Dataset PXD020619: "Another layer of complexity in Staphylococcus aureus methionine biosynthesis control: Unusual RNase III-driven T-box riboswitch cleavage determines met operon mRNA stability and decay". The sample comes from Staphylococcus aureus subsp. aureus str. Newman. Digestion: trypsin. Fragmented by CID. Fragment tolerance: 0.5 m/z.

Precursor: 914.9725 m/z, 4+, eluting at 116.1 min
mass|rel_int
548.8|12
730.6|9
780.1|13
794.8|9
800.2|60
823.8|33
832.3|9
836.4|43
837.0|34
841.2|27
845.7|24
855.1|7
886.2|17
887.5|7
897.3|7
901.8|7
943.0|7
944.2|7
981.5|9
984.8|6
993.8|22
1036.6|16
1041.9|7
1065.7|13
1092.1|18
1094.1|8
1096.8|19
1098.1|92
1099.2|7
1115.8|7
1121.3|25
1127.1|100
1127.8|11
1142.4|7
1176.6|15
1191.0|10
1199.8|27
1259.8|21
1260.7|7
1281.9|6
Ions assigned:
730.6 → y6
1096.8 → y10
1094.1 → y20++
800.2 → y22+++ +PN
1065.7 → y30+++
1098.1 → y31+++ +P
1127.1 → y32+++ +S
944.2 → b18++
1142.4 → y21-H2O++
836.4 → b16++ or y15++
886.2 → y25+++ or y16++
993.8 → y18++ or b19++
1199.8 → b23++ or y22++
1259.8 → y11 or b12
Proposed sequence: MFSPSPAHFGAEPNSNTNVIDLAYPGVLPVVNK[Label:13C(6)15N(2)]R[Label:13C(6)15N(4)]
Probability correct: 0.90
Molecular formula: C152[13C]12H252N38[15N]6O48S | Share of listed intensity explained: 57% | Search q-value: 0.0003 | Species: Staphylococcus aureus | Neutral mass: 3655.861 Da | Residues the ladder does not order: M1-F2, S5-E12, P13-N14, S15-N18, V19-Y24, P25-L28, P29-R34